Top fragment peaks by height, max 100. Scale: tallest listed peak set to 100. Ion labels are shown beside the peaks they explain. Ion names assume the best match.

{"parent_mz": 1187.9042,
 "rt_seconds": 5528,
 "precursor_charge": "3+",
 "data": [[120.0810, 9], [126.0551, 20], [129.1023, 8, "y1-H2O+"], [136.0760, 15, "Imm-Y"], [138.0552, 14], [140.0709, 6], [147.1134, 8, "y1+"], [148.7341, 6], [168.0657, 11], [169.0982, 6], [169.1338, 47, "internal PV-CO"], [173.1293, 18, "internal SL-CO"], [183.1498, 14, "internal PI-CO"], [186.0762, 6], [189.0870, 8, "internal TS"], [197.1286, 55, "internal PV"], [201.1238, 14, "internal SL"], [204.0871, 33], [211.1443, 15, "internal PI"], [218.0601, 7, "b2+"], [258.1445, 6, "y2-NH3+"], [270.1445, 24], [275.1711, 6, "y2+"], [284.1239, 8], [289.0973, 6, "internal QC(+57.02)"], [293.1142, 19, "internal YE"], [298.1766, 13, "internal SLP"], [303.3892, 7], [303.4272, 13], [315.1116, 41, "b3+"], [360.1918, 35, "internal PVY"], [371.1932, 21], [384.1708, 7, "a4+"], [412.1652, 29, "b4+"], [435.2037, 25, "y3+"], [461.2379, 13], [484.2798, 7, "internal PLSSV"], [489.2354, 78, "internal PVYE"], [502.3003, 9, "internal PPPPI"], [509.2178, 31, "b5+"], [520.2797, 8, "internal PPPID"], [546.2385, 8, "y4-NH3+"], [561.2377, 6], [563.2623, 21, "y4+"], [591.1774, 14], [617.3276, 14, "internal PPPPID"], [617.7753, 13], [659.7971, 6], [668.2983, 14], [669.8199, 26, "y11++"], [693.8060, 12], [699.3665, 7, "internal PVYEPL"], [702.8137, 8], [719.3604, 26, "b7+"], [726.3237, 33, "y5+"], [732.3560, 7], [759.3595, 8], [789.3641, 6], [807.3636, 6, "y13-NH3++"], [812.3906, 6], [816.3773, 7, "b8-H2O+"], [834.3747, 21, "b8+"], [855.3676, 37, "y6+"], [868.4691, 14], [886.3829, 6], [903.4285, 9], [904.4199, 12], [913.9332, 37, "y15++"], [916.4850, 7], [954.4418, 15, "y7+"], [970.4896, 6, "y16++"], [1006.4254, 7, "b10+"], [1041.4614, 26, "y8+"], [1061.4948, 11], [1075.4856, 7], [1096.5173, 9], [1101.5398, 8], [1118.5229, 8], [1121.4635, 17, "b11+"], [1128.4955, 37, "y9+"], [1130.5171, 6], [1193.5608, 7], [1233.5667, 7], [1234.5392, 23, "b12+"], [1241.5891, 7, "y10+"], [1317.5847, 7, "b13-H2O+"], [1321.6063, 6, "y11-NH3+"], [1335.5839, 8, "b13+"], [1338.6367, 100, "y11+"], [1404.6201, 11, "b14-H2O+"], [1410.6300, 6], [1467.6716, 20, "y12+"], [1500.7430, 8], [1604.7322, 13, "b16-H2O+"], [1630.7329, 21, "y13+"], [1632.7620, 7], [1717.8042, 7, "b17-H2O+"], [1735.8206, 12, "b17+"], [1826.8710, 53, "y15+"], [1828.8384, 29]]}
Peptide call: C(+57.02)GPPPPIDN(+0.98)GDITSLSLPVYEPLSSVEYQC(+57.02)QK (probable)
PTMs: carbamidomethylation on C1, deamidation on N9 and carbamidomethylation on C30
Mass error: +6.1 ppm
Bond coverage: 25 of 31
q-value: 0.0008

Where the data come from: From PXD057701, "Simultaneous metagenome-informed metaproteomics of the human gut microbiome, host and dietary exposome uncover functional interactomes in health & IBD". The study covers Homo sapiens and Mus musculus. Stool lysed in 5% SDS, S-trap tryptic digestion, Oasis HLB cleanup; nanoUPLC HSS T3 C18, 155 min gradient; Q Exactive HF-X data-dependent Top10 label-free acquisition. Digestion enzyme: trypsin. MS2 fragmentation method: HCD.